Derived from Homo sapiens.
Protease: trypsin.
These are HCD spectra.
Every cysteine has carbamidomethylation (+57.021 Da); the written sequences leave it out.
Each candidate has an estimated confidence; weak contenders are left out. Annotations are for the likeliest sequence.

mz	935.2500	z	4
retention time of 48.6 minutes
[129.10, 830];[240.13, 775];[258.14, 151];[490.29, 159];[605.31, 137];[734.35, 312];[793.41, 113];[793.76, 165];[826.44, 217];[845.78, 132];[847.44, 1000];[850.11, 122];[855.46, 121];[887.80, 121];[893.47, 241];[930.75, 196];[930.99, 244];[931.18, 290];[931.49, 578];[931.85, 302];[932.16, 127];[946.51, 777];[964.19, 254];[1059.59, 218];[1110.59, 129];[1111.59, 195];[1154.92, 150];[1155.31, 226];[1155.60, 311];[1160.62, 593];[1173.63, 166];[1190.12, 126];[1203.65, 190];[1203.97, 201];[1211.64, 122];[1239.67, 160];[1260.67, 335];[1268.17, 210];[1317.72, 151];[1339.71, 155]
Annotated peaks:
- y4, 490.29
- y5 +D, 605.31
- y6 +E, 734.35
- y7 +I, 847.44
- y8 +V, 946.51
- y9 +L, 1059.59
- y10 +N, 1173.63
- y11 +S, 1260.67
- y30+++, 1160.62
- y31+++ +E, 1203.65
- b2 +KE, 258.14
- b20+++, 793.41
- b21+++ +V, 826.44
- b22+++ +S, 855.46
- b23++ +N, 1339.71
- b23+++, 893.47
- b24+++ +L, 931.18
- b25+++ +V, 964.19
- y1-H2O, 129.10
- b2-H2O, 240.13
- precursor-NH3++++, 930.75
Proposed peptide: KEPAVLELEGKKWRVENQENVSNLVIEDTELK isolated at M+1
Chance of being right: 0.80
Alternatives: none in contention
Measured neutral mass: 3736.971 Da (M+1 peak)